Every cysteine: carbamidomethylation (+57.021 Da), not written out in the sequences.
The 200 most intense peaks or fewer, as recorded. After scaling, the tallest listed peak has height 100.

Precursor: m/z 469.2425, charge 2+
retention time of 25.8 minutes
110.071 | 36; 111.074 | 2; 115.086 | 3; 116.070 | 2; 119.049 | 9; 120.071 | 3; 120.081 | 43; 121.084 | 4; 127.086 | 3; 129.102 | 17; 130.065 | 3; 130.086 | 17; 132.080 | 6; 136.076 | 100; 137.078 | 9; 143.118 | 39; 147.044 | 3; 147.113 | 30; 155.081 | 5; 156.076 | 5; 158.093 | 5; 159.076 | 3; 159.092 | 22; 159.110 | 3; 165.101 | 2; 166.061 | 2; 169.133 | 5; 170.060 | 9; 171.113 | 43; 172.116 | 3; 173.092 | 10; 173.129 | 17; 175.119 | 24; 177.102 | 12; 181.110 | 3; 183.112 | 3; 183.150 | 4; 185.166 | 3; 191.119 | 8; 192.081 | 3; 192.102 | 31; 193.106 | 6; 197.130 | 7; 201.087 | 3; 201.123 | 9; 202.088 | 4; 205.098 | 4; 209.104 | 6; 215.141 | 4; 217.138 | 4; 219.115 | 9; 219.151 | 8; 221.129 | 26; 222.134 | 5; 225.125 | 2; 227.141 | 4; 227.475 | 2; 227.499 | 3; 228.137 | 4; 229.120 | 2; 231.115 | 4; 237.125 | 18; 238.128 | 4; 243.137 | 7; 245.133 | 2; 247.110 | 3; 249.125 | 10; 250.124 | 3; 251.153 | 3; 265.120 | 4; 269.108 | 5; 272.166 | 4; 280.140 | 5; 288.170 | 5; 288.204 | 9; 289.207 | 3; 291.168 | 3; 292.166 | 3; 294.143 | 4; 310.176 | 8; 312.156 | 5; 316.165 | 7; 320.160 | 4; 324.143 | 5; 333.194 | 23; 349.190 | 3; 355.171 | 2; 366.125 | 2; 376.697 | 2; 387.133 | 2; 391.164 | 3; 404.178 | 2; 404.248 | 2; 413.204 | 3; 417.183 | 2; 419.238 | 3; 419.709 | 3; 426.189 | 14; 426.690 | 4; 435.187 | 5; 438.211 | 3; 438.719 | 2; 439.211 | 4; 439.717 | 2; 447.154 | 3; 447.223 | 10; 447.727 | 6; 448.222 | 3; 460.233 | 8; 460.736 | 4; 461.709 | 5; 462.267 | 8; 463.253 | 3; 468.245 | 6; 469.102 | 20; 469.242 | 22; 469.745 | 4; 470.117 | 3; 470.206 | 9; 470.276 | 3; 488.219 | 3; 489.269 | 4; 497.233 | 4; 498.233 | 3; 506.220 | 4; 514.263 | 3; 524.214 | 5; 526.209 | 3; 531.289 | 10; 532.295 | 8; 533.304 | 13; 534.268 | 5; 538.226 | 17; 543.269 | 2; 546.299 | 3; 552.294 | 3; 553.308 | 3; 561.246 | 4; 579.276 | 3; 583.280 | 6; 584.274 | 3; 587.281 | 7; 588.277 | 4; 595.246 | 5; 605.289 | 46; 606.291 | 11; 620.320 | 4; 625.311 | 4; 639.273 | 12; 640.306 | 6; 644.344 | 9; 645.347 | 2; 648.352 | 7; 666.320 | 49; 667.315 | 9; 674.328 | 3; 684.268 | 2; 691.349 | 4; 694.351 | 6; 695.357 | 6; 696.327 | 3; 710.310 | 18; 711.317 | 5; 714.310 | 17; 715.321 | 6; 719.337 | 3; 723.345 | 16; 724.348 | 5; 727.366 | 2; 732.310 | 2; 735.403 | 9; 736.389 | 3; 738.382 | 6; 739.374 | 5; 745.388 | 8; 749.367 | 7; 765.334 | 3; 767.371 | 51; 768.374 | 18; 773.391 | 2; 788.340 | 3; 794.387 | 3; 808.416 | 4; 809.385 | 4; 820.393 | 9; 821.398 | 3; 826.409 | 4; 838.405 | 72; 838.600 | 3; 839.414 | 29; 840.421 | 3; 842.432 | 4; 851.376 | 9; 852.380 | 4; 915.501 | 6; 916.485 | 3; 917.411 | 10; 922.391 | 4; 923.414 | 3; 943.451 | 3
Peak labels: 147.11 -> y1 +K; 333.19 -> y2 +W; 666.32 -> y5 +PVD[+21.9819]; 767.37 -> y6 +T; 838.41 -> y7 +A; 419.71 -> y7^2+; 171.11 -> b2 +VA; 272.17 -> b3 +T; 605.29 -> b6 +PVD[+21.9819]; 129.10 -> y1-H2O; 130.09 -> y1-NH3; 316.17 -> y2-NH3; 749.37 -> y6-H2O; 820.39 -> y7-H2O; 587.28 -> b6-H2O; 143.12 -> a2; 460.23 -> prec-H2O^2+; 469.24 -> prec^2+; 435.19 -> int TPVD[+21.9819]; 159.09 -> immonium W; 172.12 -> b2 isotope; 460.74 -> prec-H2O^2+ isotope; 469.75 -> prec^2+ isotope; 606.29 -> b6 isotope; 768.37 -> y6 isotope; 821.40 -> y7-H2O isotope; 839.41 -> y7 isotope; 840.42 -> y7 2nd isotope
Suggested sequence: VATPVDWK, carrying a sodium ion in place of a proton (+21.982 Da) at an undetermined site [very likely, 90%]
Observed mass: 936.470 Da

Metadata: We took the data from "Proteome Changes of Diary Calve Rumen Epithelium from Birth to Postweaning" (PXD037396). Source organism: Bos taurus. Sample details: strain: Holstein; material: rumen epithelium. For digestion, trypsin was used. Acquired on Q Exactive HF with HCD.